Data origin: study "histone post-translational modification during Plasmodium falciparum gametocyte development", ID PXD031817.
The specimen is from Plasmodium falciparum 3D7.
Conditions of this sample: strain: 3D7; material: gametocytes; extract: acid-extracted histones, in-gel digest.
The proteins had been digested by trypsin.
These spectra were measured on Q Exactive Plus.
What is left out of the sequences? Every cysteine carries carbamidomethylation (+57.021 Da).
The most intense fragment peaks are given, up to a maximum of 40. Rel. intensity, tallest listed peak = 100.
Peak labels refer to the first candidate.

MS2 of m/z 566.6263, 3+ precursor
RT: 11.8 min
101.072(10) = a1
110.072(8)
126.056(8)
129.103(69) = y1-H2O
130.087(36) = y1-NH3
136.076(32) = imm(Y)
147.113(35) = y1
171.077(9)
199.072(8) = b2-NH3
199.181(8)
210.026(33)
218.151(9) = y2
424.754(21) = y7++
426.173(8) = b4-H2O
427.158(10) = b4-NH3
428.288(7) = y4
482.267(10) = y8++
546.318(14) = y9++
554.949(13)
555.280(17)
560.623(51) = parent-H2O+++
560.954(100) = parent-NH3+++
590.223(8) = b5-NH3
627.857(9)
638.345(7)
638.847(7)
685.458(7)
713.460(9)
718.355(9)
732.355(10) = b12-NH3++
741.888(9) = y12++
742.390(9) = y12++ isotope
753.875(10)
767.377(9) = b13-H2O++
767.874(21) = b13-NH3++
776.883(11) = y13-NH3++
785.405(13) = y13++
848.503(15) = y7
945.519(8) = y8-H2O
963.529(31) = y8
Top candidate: QSNNYKDYTRPLAK
Match confidence: near certain
Molecular formula: C74H116N22O24; Precursor error: +2.2 ppm; Share of listed intensity explained: 79%; Backbone bonds with an ion: 8 of 13; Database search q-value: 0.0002; Protein: Eukaryotic translation initiation factor 4E (PF3D7_0315100, O97266); Protein positions: 50-63; Neutral mass: 1696.857 Da; Order not shown by the fragments: N3-Y5, Y8-R10, P11-L12